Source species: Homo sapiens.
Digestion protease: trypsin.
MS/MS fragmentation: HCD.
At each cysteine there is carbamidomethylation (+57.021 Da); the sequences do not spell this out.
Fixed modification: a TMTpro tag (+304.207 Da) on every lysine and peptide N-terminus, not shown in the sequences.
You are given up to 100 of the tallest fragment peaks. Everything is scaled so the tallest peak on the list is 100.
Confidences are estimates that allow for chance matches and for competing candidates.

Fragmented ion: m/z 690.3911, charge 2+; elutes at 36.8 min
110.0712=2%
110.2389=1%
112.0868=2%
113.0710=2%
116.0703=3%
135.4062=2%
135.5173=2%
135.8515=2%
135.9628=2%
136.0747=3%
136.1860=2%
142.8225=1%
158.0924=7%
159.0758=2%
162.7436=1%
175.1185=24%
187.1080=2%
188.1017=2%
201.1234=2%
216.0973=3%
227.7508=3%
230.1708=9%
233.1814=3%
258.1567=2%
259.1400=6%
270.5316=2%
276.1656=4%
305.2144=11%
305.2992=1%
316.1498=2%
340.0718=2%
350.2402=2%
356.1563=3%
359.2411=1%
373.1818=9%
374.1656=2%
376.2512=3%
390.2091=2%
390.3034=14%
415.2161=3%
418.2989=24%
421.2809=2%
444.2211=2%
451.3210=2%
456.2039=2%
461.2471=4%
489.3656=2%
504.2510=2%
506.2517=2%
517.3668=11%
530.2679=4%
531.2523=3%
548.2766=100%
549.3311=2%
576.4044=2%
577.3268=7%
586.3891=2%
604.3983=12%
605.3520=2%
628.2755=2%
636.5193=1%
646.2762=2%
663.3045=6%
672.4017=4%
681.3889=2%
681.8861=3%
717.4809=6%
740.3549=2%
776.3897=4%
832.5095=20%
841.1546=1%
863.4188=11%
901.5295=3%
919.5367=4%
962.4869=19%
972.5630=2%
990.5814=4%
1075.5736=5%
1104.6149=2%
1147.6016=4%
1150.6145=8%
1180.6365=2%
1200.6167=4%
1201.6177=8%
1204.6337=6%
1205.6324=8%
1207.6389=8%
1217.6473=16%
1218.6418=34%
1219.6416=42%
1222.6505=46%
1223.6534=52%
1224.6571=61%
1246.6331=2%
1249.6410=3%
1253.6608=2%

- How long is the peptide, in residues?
  The peptide has 10 residues.

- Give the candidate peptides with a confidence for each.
  - IVSLDSANTR - very high, 99%

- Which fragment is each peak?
  175.12 [y1 +R] | 276.17 [y2 +T] | 390.21 [y3 +N] | 461.25 [y4 +A] | 548.28 [y5 +S] | 663.30 [y6 +D] | 776.39 [y7 +L] | 863.42 [y8 +S] | 962.49 [y9 +V] | 418.30 [b1 +I] | 517.37 [b2 +V] | 604.40 [b3 +S] | 717.48 [b4 +L] | 832.51 [b5 +D] | 919.54 [b6 +S] | 990.58 [b7 +A] | 1104.61 [b8 +N] | 158.09 [y1-NH3] | 258.16 [y2-H2O] | 259.14 [y2-NH3] | 373.18 [y3-NH3] | 444.22 [y4-NH3] | 530.27 [y5-H2O] | 531.25 [y5-NH3] | 646.28 [y6-NH3] | 586.39 [b3-H2O] | 901.53 [b6-H2O] | 972.56 [b7-H2O] | 390.30 [a1] | 489.37 [a2] | 576.40 [a3] | 681.39 [p-H2O^2] | 681.89 [p-NH3^2] | 159.08 [internal SA] | 187.11 [internal VS] | 188.10 [internal NT-CO] | 201.12 [internal SL] | 216.10 [internal NT] | 316.15 [internal SLD] | 374.17 [internal SANT] | 415.22 [internal VSLD] | 112.09 [imm R-NH3] | 305.21 [tag ion]

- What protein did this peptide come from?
  Ras GTPase-activating protein nGAP (RASAL2, Q9UJF2), residues 1089 to 1098.

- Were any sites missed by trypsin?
  Zero.